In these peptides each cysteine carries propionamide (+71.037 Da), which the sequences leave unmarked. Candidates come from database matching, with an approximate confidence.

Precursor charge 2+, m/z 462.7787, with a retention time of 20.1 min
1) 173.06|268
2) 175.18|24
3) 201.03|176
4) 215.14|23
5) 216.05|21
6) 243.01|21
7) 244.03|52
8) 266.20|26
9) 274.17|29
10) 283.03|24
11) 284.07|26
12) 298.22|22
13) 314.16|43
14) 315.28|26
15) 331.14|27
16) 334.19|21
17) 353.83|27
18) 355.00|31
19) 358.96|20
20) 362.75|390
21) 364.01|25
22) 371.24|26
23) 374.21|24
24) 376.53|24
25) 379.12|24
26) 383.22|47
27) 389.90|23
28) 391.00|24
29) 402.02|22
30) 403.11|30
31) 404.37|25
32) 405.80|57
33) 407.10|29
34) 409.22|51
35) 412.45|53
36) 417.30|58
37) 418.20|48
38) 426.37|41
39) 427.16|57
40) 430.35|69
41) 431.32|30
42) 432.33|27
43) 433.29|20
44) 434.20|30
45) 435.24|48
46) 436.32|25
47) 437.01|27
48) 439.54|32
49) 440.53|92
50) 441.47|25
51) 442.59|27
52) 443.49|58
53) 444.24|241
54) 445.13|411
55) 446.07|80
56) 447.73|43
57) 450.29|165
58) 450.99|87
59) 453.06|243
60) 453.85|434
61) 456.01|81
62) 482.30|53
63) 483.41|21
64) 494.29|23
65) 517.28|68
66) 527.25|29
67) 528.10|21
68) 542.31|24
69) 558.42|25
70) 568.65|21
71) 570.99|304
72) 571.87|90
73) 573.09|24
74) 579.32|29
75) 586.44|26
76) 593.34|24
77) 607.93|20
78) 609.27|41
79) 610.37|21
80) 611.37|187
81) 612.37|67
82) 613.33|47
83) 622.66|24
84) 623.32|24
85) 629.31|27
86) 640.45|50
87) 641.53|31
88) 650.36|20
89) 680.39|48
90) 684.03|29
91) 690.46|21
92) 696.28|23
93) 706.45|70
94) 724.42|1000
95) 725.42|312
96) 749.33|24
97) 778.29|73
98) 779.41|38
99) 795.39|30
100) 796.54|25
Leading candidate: TVIEVVHK
Estimated probability: 0.99
Chemical formula: C42H73N11O12; Calculated mass: 923.5440 Da; Precursor error: -1.3 ppm; Residues the ladder does not order: T1-V2, H7-K8
Explained peaks:
  724.42 y6
  453.85 p-18^2
  362.75 y6^2
  725.42 y6 iso1
  173.06 a2
  611.37 y5
  201.03 b2
  612.37 y5 iso1
  482.30 y4
  383.22 y3
  314.16 b3
  284.07 y2
  542.31 b5
  623.32 b6-18
  483.41 y4 iso1

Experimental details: The sample: run type: fraction series; organism: Methanosaeta and Candidatus Velamenicoccus archaeovorus (enrichment culture); material: cells; medium: methanogenic medium with limonene as carbon source; extract: 10 000 S pellet (10kS cells); fraction: gel slice 02. The proteins were cleaved with trypsin. Instrument: LTQ Orbitrap Velos, CID. Expect fragment mass errors of up to 0.5 m/z.